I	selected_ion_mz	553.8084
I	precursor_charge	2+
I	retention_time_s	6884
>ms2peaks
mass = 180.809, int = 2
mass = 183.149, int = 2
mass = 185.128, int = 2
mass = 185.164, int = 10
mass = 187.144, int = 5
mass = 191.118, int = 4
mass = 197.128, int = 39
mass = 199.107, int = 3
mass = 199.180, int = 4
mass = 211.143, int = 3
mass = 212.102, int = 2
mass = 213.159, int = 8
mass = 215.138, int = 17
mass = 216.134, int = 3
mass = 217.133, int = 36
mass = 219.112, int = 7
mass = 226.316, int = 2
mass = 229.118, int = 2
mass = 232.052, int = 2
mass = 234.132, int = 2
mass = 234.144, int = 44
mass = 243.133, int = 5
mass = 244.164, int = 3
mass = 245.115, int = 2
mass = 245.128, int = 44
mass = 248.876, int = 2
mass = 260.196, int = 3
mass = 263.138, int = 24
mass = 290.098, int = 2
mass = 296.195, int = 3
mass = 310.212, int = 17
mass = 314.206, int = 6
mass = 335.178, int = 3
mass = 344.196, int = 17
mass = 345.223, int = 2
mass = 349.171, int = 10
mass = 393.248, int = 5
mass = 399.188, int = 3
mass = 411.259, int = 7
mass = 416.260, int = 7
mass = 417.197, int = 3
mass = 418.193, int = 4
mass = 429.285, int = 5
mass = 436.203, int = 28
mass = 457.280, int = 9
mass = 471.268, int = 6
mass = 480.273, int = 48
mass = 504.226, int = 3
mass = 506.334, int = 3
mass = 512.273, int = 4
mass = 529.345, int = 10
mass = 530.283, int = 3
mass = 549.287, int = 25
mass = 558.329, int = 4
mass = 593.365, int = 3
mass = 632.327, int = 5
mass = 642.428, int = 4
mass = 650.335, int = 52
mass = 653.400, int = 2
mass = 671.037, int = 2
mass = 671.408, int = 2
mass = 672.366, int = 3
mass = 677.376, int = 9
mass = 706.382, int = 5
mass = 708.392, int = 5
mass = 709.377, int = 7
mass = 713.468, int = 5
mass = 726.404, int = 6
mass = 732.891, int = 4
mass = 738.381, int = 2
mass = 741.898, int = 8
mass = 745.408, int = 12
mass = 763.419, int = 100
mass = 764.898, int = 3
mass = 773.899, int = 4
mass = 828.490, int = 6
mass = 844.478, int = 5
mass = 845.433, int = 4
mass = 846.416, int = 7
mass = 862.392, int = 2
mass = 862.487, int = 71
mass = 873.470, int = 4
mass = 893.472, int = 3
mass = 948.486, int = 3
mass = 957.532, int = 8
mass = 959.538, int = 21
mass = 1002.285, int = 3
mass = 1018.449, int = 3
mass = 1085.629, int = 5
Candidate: FPVLTISDSK
ID confidence: 99%
Mods: none
Calculated monoisotopic mass: 1105.6019 Da
Precursor mass error: +0.3 ppm
Share of listed intensity explained: 74%
Backbone bonds with an ion: 8 of 9
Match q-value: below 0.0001
Species: Chlorobaculum tepidum
Explained peaks: 763.419 y7; 862.487 y8; 650.335 y6; 480.273 y9^2; 234.144 y2; 245.128 b2; 197.128 internal-PV; 217.133 a2; 436.203 y4; 549.287 y5; 959.538 y9; 215.138 internal-LT; 310.212 internal-PVL; 344.196 b3; 745.408 y7-18; 349.171 y3; 185.164 internal-VL-28; 457.280 b4; 213.159 internal-VL; 411.259 internal-PVLT; 471.268 y9-18^2; 314.206 internal-VLT; 844.478 y8-18; 429.285 a4; 632.327 y6-18; 187.144 internal-LT-28; 418.193 y4-18; 873.470 b8; 558.329 b5; 296.195 internal-VLT-18; 216.134 y2-18; 417.197 internal-TISD; 653.400 b6-18; 290.098 internal-SDS; 671.408 b6

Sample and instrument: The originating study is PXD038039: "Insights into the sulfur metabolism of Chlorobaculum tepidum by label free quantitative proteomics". Organism of origin: Chlorobaculum tepidum TLS. Conditions of this sample: material: whole cell lysate; time: 40 hours post incubation. The enzyme used for digestion was trypsin. Fragmented using HCD.